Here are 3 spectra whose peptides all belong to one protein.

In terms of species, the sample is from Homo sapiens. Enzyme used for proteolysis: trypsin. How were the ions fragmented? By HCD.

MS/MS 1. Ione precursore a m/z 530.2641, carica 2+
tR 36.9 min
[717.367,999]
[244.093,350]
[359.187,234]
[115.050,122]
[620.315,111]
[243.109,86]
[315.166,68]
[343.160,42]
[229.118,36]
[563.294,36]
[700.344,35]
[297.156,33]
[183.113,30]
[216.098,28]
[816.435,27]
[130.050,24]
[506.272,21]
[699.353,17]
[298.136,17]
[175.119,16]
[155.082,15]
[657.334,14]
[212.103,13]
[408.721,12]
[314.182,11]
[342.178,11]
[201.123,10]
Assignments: 175.119 -> y1 +R, 506.272 -> y4 +PFS, 563.294 -> y5 +G, 620.315 -> y6 +G, 717.367 -> y7 +P, 359.187 -> y7++, 816.435 -> y8 +V, 408.721 -> y8++, 115.050 -> b2 +GG, 244.093 -> b3 +Q(+0.98), 343.160 -> b4 +V, 699.353 -> y7-H2O, 700.344 -> y7-NH3, 216.098 -> a3, 315.166 -> a4, 155.082 -> int PG, 201.123 -> int Q(+0.98)V-CO, 212.103 -> int PGG, 229.118 -> int Q(+0.98)V
Likeliest peptide: GGQ(+0.98)VPGGPFSR
Probability correct: 99%

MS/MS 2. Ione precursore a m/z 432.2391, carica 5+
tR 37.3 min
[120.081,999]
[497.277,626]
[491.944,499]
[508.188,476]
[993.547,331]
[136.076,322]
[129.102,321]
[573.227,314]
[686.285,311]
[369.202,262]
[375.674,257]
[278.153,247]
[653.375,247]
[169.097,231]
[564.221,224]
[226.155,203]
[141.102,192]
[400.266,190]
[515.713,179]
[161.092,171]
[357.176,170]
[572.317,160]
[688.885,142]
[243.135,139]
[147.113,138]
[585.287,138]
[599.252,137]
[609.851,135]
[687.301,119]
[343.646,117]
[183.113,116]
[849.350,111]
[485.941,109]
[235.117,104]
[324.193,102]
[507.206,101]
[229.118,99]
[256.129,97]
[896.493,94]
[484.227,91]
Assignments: 400.266 -> y3 +KPR, 572.317 -> y5 +GD, 896.493 -> y8 +PNL, 993.547 -> y9 +P, 497.277 -> y9++, 609.851 -> y11++ +PK, 688.885 -> y13++ +AS, 491.944 -> y14+++ +P, 229.118 -> b2 +EV, 585.287 -> b5 +LEN, 324.193 -> b3-H2O, 256.129 -> int PAS, 357.176 -> int LEN
Likeliest peptide: EVLENVPASPKPPNLGDKPR
Probability correct: 99%

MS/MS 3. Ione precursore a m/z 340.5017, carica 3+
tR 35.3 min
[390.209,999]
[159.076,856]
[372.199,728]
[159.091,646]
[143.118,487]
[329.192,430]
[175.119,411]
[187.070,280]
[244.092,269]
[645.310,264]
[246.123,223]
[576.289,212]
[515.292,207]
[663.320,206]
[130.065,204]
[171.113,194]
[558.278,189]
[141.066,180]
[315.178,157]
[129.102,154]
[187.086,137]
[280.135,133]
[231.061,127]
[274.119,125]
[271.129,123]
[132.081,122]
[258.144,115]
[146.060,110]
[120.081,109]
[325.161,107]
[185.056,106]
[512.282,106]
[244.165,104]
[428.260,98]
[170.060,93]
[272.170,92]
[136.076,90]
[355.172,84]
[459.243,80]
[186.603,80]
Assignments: 175.119 -> y1 +R, 390.209 -> y4 +GSA, 576.289 -> y5 +W, 663.320 -> y6 +S, 187.070 -> b2 +DA, 244.092 -> b3 +G, 315.178 -> y3-H2O, 372.199 -> y4-H2O, 186.603 -> y4-H2O++, 558.278 -> y5-H2O, 280.135 -> y5-NH3++, 645.310 -> y6-H2O, 159.076 -> a2, 143.118 -> int GL-CO, 171.113 -> int GL, 246.123 -> int SW-CO, 258.144 -> int GLS, 274.119 -> int SW, 159.091 -> Imm-W
Likeliest peptide: DAGLSWGSAR
Probability correct: 99%

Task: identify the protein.
Sialidase-4 (NEU4, Q8WWR8).

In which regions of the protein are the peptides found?
DAGLSWGSAR (131-140), GGQVPGGPFSR (326-336), EVLENVPASPKPPNLGDKPR (459-478).

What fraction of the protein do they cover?
8% of the sequence (41 out of 484 residues).